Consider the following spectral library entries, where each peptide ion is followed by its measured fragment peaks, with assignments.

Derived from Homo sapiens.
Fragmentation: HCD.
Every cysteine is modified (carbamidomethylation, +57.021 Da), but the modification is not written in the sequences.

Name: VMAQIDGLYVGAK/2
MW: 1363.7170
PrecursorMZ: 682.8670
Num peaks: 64
101.071 25 imm Q
104.054 12 imm M
120.081 55
129.102 24 y1-H2O
130.086 6 y1-NH3
136.076 28 imm Y
147.112 23 y1
155.118 75
171.113 8 int(GL)
175.119 7
183.076 11
185.128 37
189.086 11
200.103 42 int(AQ)
203.121 100 a2
213.123 35
215.139 8
217.082 28
218.150 10 y2
229.118 6 int(ID)
231.116 74 b2
233.165 21
242.150 7 int(QI)
261.159 7
265.118 10
275.171 29 y3
286.141 8 int(IDG)
293.113 10
302.153 13 b3
305.181 6
319.179 8
331.142 15 int(MAQ)
332.195 8
360.192 12
374.240 26 y4
428.246 6
430.212 14 b4
434.222 6
449.202 8 int(DGLY)
498.233 7
523.292 12 y10-H2O++
537.304 17 y5
544.269 20
618.806 8
657.358 7
707.409 31 y7
719.355 26
749.429 9
822.436 62 y8
824.428 7
830.968 7
832.434 10
895.001 6
919.477 13
933.479 12
935.517 59 y9
1006.502 19
1017.525 7
1034.502 8
1046.549 17 y10-NH3
1063.567 11
1073.582 8
1134.615 48 y11
1153.561 8
P(correct): 0.99

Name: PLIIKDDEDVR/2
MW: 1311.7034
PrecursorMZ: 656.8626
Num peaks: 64
129.103 11
136.077 12
147.114 3
169.135 3
171.114 2
175.120 13 y1
183.151 31 a2
197.130 3
199.110 4
199.182 7 int(LI-CO)
211.146 71 b2
212.105 4
227.178 3 int(LI)
242.189 3 int(IK)
274.189 100 y2
314.136 5
324.231 49 b3
344.096 6
345.228 3
372.092 5
385.173 4
389.218 4 y3
409.321 7 a4
437.315 9 b4
438.710 6 y7++
467.233 3
475.743 7
489.284 4
495.255 3 y8++
518.261 9 y4
551.795 17 y9++
562.302 3
565.412 4 b5
583.255 3
603.229 5
606.819 13
608.338 10 y10++
623.824 3
629.334 3
633.289 14 y5
647.297 5
652.348 3
680.441 3 b6
716.314 5
739.379 5
748.315 30 y6
771.441 8
776.400 7
795.471 3 b7
828.462 12
829.488 5
853.425 4
876.410 51 y7
886.442 3
889.484 3
899.497 6
941.514 5
950.479 3
989.497 48 y8
1014.529 7
1039.540 22 b9
1102.583 23 y9
1115.581 8
1215.651 4
P(correct): 0.99